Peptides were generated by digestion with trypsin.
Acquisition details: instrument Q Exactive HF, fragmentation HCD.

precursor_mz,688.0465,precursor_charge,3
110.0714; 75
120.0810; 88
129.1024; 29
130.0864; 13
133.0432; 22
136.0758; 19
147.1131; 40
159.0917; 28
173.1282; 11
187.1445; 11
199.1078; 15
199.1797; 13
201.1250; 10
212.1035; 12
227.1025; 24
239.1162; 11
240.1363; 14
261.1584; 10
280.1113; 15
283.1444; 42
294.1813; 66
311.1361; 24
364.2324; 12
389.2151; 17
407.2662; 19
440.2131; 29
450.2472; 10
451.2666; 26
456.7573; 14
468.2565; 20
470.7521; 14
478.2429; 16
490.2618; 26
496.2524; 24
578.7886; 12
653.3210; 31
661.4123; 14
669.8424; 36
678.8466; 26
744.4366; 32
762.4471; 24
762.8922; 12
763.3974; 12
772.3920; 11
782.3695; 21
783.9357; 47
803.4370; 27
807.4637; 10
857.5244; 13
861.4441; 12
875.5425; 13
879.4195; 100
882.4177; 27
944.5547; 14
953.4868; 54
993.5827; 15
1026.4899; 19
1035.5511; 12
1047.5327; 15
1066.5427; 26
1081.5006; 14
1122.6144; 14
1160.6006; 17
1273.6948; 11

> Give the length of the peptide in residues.
Its length is 18 residues.

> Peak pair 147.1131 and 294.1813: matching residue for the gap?
Measured gap 147.0682 versus residue mass 147.0684: a match to phenylalanine (F).

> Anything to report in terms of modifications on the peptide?
No, nothing to report.

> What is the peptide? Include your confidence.
GSLTHPPLHESVTWIIFK
Conf.: confident, 99%

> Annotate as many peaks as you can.
immonium F at 120.0810, immonium H at 110.0714, y2+ at 294.1813, y13++ at 783.9357, y1+ at 147.1131, b13-H2O++ at 669.8424, y1-H2O+ at 129.1024, immonium W at 159.0917, b8+ at 803.4370, b13++ at 678.8466, b5+ at 496.2524, a5+ at 468.2565, y3+ at 407.2662, b5-H2O+ at 478.2429, y8+ at 993.5827, b3-H2O+ at 240.1363, b9++ at 470.7521, y9+ at 1122.6144, y1-NH3+ at 130.0864, b14-H2O++ isotope at 763.3974, b11++ at 578.7886, b14-H2O++ at 762.8922, y6+ at 807.4637

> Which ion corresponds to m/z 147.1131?
m/z 147.1131 is assigned as y1+, that is, the last residue (K), charge 1+.

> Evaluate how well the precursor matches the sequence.
Error +6.3 ppm vs. calculated m/z 688.0422.